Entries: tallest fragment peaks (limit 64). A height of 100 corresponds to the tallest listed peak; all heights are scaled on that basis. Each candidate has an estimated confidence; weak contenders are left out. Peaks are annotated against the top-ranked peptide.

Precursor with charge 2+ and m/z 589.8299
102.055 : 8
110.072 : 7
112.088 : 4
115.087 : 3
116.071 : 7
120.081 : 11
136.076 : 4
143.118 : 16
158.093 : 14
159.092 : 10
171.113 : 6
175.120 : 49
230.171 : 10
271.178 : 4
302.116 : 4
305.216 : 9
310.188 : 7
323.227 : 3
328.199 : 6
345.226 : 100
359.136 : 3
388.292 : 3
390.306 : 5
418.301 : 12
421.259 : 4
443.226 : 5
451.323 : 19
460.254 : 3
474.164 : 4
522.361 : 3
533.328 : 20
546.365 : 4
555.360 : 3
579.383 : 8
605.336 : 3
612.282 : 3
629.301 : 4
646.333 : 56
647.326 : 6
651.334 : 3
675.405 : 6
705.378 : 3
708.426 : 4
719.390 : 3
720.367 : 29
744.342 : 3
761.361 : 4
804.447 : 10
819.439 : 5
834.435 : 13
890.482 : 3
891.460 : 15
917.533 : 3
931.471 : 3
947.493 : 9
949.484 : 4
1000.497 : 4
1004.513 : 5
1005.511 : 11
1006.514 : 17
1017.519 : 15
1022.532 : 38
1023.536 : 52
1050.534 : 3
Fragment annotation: y1 175.12 | y3 345.23 | y4 460.25 | y5 646.33 | y6 761.36 | b1 418.30 | b2 533.33 | b4 834.44 | b5 891.46 | y1-NH3 158.09 | y2-NH3 271.18 | y3-NH3 328.20 | y4-NH3 443.23 | y5-NH3 629.30 | y6-NH3 744.34 | a1 390.31 | internal-GI-CO 143.12 | internal-GI 171.11 | internal-DW 302.12 | internal-WDG 359.14 | internal-DWDG 474.16 | Imm-R-NH3 112.09 | Imm-W 159.09 | intact tag 305.22
Candidates, best first:
  (+304.21)-LDWDGIR | 99%
Modifications: a TMTpro tag on the N-terminus; Molecular formula: C47[13C]7H84N12[15N]2O15; Monoisotopic mass: 1177.6416 Da; Mass error: +3.1 ppm; Share of listed intensity explained: 52%; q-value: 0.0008; Measured neutral mass: 1177.645 Da
Likely interfering peptide: (+304.21)-WNDVAGLEGAK(+304.21) [z=3] - y1 451.32 | y2 522.36 | y3 579.38 | b2 605.34 | y4 708.43 | b3 720.37 | b4 819.44 | b6 947.49

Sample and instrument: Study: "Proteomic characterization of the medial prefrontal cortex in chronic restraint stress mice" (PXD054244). The sample was prepared from Mus musculus. Experimental condition: material: medial prefrontal cortex. enzyme=trypsin. Spectra were acquired on Orbitrap Fusion Lumos.